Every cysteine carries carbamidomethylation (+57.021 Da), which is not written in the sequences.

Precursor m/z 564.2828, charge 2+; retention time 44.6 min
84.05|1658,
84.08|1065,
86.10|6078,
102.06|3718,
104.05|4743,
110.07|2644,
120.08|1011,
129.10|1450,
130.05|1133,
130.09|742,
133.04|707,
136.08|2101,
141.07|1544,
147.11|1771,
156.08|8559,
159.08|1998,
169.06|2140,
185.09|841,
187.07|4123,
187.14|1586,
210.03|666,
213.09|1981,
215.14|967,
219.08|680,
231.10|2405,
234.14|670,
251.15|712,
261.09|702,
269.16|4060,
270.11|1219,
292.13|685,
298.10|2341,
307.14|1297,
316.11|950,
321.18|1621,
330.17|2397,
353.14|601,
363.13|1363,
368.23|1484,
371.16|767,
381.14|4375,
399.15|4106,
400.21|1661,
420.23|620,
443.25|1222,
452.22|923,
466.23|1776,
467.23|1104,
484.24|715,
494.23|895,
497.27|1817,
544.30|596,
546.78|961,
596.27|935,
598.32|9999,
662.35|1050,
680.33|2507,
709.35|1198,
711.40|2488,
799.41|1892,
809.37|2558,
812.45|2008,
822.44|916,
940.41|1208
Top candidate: EGETITEVIH
How sure: 99%
Calculated mass: 1126.5506 Da
Error: +0.4 ppm
Explained intensity: 57%
Cleavages seen: 8 of 9
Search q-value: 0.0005
Source protein: Periostin (POSTN, Q15063)
Residues: 716-725
Species: Homo sapiens
Neutral mass: 1126.551 Da
Cleavage: one end was not made by the enzyme
Peak labels: 84.05 (Imm-E-H2O); 86.10 (Imm-L/I); 102.06 (a1); 110.07 (Imm-H); 156.08 (y1); 159.08 (a2); 169.06 (b2-H2O); 187.07 (b2); 187.14 (internal-TI-CO); 213.09 (internal-ET-H2O); 215.14 (internal-TI); 231.10 (internal-ET); 251.15 (y2-H2O); 269.16 (y2); 298.10 (b3-H2O); 316.11 (b3); 330.17 (internal-TEV); 368.23 (y3); 399.15 (b4-H2O); 443.25 (internal-ITEV); 497.27 (y4); 598.32 (y5); 711.40 (y6); 812.45 (y7)

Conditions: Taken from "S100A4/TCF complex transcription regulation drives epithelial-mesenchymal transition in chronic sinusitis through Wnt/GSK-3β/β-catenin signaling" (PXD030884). Sample origin: Homo sapiens. Sample conditions: material: nasal mucosa tissue; clinical group: chronic rhinosinusitis. The enzyme used for digestion was trypsin. Spectra were acquired by HCD fragmentation; the instrument was Q Exactive HF.